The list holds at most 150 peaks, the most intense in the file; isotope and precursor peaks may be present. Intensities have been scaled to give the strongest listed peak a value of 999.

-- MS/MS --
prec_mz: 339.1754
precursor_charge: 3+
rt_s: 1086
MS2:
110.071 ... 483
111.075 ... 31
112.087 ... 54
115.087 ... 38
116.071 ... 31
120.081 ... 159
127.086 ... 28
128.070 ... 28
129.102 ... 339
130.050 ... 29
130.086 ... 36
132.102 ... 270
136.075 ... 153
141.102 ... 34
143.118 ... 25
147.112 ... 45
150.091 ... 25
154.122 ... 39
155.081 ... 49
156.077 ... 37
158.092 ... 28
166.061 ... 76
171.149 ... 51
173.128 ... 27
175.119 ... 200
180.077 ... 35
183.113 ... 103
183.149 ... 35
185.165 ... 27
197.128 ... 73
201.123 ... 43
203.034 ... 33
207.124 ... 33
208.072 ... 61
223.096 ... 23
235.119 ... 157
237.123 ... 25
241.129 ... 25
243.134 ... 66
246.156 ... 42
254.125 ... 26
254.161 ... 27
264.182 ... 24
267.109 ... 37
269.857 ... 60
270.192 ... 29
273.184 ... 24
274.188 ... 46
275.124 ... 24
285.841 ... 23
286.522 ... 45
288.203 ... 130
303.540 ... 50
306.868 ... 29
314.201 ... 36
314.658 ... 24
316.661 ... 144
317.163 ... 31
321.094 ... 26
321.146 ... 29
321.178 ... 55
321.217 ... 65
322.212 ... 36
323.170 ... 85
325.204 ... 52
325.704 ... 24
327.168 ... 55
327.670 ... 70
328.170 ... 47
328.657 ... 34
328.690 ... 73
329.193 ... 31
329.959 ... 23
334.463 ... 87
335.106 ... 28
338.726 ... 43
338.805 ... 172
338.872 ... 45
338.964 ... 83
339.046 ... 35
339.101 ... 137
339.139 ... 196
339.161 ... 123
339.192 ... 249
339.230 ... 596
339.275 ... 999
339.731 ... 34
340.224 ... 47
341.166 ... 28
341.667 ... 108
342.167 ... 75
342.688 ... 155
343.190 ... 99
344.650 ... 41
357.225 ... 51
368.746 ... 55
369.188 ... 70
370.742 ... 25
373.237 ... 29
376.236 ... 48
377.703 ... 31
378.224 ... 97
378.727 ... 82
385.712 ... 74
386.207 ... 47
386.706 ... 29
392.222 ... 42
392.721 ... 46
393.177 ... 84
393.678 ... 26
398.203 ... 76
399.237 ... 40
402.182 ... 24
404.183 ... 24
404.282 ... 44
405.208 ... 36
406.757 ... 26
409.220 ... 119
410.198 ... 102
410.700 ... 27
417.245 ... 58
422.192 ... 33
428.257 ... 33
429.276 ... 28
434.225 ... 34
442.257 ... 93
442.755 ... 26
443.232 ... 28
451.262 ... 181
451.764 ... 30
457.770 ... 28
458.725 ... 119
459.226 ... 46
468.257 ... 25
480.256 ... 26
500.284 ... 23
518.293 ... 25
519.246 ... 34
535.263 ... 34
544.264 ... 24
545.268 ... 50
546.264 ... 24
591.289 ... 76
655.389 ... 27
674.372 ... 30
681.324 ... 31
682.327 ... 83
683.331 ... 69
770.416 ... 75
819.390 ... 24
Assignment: VPHFHHEL, high
Molecular formula: C48H66N14O11 | Theoretical neutral mass: 1014.5035 Da | Matched intensity: 19% | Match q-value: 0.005 | Organism: Homo sapiens | Observed mass: 1014.504 Da | Stretches of unproven order: H6-E7
Fragment annotation:
imm. H: 110.07
imm. H isotope: 111.08
imm. F: 120.08
y1: 132.10
b2: 197.13
b4^2+: 241.13
y2-H2O: 243.13
y5^2+: 341.67
y5^2+ isotope: 342.17
b6-H2O^2+: 369.19
y3: 398.20
y6^2+: 410.20
y6^2+ isotope: 410.70
int HFH: 422.19
y7^2+: 458.73
y7^2+ isotope: 459.23
int PHFH: 519.25
y4: 535.26
y5: 682.33
y5 isotope: 683.33
y6: 819.39

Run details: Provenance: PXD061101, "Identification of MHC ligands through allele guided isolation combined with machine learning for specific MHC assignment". Sample species: Homo sapiens. Sample details: strain: LP-1; material: cell line MHC class I immunopeptides; extract: 50% acetonitrile C18 elution. Which protease was used? None; the peptides were measured undigested. Spectra were recorded on Q Exactive using HCD fragmentation.